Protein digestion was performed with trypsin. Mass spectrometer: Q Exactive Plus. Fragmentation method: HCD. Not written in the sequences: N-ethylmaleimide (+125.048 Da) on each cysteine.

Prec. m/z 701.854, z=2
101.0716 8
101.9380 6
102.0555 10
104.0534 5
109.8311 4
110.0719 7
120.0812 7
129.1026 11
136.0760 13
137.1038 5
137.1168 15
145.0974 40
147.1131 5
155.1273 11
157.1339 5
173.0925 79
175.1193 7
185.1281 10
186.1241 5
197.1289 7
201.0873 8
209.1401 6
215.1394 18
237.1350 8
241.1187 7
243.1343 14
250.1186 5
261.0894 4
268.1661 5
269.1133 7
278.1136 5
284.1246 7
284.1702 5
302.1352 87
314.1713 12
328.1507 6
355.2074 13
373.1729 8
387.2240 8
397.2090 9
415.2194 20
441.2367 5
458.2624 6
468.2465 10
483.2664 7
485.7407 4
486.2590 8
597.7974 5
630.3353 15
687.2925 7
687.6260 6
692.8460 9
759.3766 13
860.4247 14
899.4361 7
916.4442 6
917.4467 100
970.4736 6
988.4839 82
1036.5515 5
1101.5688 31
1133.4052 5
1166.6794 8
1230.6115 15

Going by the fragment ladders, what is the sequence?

At charge 2+, a precursor m/z of 701.854 gives a neutral mass of 1401.693 Da.

From the C-terminus, the y series, with water plus one proton (19.018) as its origin:
y1 155.1273: +136.1095 = K(+8.01)
y2 284.1702: +129.0429 = E
y3 355.2074: +71.0372 = A
y4 483.2664: +128.0590 = Q
y5 630.3353: +147.0689 = F
y6 759.3766: +129.0413 = E
y7 860.4247: +101.0481 = T
y8 917.4467: +57.0220 = G
y9 988.4839: +71.0372 = A
y10 1101.5688: +113.0849 = L/I
y11 1230.6115: +129.0427 = E
Delta (MH+ - last y): 172.09 = a gap that may be A + T (this step gives no order)

b ladder as read from the N-terminus, with a proton (1.007) as the base:
b2 173.0925: +172.0852 = a gap that may be A + T (this step gives no order)
b3 302.1352: +129.0427 = E
b4 415.2194: +113.0842 = L/I
b5 486.2590: +71.0396 = A

That gives <172.0852>ELAGTEFQAEK(+8); these steps do not settle the rest. Each L may be isoleucine.

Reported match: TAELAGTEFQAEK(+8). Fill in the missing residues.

172.0852: TA, 172.085 by calculation
Total: 1401.687 Da calculated, 1401.693 Da from the precursor.

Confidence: secure
Labelled peaks: 155.13 y(1), 284.17 y(2), 355.21 y(3), 483.27 y(4), 630.34 y(5), 759.38 y(6), 860.42 y(7), 917.45 y(8), 988.48 y(9), 1101.57 y(10), 1230.61 y(11), 173.09 b(2), 302.14 b(3), 415.22 b(4), 486.26 b(5), 137.12 y(1)-H2O, 899.44 y(8)-H2O, 970.47 y(9)-H2O, 485.74 y(9)-H2O 2+, 284.12 b(3)-H2O, 397.21 b(4)-H2O, 468.25 b(5)-H2O, 145.10 a(2), 387.22 a(4), 458.26 a(5), 692.85 parent-H2O 2+, 157.13 LA-CO internal, 185.13 LA internal, 201.09 AE internal, 215.14 EL-CO internal, 243.13 EL internal, 314.17 AEL internal, 101.07 imm. Q, 102.06 imm. E, 120.08 imm. F